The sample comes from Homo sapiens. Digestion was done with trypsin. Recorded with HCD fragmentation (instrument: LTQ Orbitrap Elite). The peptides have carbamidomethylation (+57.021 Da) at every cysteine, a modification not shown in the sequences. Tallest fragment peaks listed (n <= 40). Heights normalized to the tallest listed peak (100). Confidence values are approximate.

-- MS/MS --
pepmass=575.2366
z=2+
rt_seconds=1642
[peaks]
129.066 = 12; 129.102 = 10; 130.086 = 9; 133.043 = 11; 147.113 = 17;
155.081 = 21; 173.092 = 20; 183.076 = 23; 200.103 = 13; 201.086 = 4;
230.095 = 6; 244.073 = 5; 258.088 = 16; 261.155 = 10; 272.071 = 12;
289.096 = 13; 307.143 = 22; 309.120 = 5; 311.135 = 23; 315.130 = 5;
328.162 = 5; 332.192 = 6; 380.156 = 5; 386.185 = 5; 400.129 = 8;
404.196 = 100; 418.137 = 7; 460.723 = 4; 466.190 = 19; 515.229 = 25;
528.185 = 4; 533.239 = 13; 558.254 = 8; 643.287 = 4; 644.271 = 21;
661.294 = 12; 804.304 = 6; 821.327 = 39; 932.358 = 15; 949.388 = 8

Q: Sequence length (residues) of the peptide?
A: Residue count: 9.

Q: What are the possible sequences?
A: EAQCQEPCK
Chance of being right: 0.99

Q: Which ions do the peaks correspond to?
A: 147.11 -> y1, 307.14 -> y2, 404.20 -> y3, 533.24 -> y4, 661.29 -> y5, 821.33 -> y6, 949.39 -> y7, 201.09 -> b2, 129.10 -> y1-H2O, 130.09 -> y1-NH3, 386.19 -> y3-H2O, 515.23 -> y4-H2O, 643.29 -> y5-H2O, 644.27 -> y5-NH3, 804.30 -> y6-NH3, 932.36 -> y7-NH3, 466.19 -> y7-H2O++, 183.08 -> b2-H2O, 311.14 -> b3-H2O, 173.09 -> a2, 200.10 -> internal AQ, 289.10 -> internal QC, 400.13 -> internal CQE-H2O, 418.14 -> internal CQE, 133.04 -> imm(C(cam))

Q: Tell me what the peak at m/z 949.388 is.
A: The ion at m/z 949.388 is y7, corresponding to the last 7 residues (QCQEPCK), charge 1+.